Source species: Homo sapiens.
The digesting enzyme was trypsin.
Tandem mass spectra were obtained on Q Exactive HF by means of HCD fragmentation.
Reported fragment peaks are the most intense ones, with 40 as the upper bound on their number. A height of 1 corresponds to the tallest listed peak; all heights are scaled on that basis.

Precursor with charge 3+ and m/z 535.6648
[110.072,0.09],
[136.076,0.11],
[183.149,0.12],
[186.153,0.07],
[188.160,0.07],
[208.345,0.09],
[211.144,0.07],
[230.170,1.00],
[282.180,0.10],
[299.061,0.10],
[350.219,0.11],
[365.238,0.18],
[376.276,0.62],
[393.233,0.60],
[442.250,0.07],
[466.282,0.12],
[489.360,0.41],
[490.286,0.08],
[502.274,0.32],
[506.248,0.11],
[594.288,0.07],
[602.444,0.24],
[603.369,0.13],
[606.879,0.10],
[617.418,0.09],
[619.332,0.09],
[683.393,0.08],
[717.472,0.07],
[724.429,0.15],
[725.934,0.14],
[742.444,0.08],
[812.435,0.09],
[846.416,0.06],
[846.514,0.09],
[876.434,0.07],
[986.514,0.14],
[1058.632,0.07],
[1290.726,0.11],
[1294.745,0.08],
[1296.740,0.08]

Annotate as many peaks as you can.
y1 376.276 | y2 489.360 | y3 602.444 | y4 717.472 | y5 846.514 | y8++ 606.879 | b1 393.233 | b2 490.286 | b3 603.369 | b6++ 502.274 | b4-NH3 742.444 | b6-NH3 986.514 | a1 365.238 | int(PI-CO) 183.149 | int(PI) 211.144 | immonium Y 136.076 | intact tag 230.170

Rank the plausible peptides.
[+229.1629]-YPIREDLLK[+229.1629] (prob. 99%)

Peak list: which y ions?
y1, y2, y3, y4, y5 and y8.